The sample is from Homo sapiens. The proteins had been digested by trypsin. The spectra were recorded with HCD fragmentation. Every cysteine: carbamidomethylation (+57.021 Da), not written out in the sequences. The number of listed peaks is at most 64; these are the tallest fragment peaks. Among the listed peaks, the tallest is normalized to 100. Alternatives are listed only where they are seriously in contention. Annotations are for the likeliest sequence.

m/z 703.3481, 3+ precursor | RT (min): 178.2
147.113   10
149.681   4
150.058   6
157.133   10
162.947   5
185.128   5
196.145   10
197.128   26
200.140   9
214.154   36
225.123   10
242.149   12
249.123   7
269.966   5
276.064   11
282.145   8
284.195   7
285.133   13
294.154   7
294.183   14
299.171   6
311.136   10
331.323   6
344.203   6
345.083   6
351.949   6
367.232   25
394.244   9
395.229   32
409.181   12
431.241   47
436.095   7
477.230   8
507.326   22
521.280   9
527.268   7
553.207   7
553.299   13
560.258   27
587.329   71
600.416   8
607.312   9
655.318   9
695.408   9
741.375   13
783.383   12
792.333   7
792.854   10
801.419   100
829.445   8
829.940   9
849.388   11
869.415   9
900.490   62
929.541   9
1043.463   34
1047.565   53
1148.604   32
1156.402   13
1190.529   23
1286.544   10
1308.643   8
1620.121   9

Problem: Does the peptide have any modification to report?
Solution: No, none.

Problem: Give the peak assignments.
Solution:
147.113	y1
214.154	a2
225.123	b2-17
242.149	b2
249.123	internal-TF
276.064	internal-CD
282.145	b3-17
284.195	internal-LGL
285.133	internal-HF
294.154	internal-GVH
294.183	y2
299.171	b3
394.244	b4-18
395.229	b4-17
409.181	internal-DGVH
431.241	y3
436.095	internal-CDC
507.326	b5-18
587.329	y5
783.383	b7-17
801.419	y7
900.490	y8
1043.463	b9-18
1047.565	y9
1148.604	y10
1190.529	b10-18
1308.643	y11

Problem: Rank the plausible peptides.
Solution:
#1 QLGLLCDCTFVVDGVHFK: 0.99